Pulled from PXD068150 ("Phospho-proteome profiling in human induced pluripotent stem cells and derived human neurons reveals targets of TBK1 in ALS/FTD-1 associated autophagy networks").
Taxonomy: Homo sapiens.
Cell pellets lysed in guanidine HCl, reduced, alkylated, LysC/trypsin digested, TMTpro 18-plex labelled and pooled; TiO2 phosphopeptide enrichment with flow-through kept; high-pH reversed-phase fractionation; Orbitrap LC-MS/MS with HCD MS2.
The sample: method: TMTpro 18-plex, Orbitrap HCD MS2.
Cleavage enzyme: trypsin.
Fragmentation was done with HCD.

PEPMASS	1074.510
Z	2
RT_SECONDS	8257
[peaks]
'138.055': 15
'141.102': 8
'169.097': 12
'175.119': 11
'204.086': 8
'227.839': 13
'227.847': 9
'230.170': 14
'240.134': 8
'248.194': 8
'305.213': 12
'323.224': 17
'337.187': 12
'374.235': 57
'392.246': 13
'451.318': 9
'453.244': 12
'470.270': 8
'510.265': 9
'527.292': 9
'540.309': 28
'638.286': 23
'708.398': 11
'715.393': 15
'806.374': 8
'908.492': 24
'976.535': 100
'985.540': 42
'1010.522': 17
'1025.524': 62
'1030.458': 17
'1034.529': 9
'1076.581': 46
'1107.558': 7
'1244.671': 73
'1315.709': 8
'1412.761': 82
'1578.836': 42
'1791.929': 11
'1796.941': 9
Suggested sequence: [TMTpro]-S[Phospho]PS[Phospho]PAPAPAPAAAAGPPTR
Reliability: very strong
Lower-ranked matches: -
PTMs: a TMTpro tag on the N-terminus, phosphorylation on S1 and phosphorylation on S3 | Monoisotopic mass: 2147.0138 Da | Cleavages seen: 8 of 18 | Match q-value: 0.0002 | Protein: Splicing factor, arginine/serine-rich 19 (SCAF1, Q9H7N4) | Position in protein: 498-516 | Organism: Homo sapiens
Fragment assignments:
141.102: int(PA-CO)
169.097: int(PA)
175.119: y1+
240.134: int(APA)
305.213: tag ion
337.187: int(PAPA)
453.244: y4-NH3+
470.270: y4+
510.265: y5-NH3+
527.292: y5+
638.286: b3-H3PO4+
806.374: b5-H3PO4+
908.492: y10+
1025.524: parent-H3PO4++
1076.581: y12+
1244.671: y14+
1315.709: y15+
1412.761: y16+
1578.836: y18-H3PO4+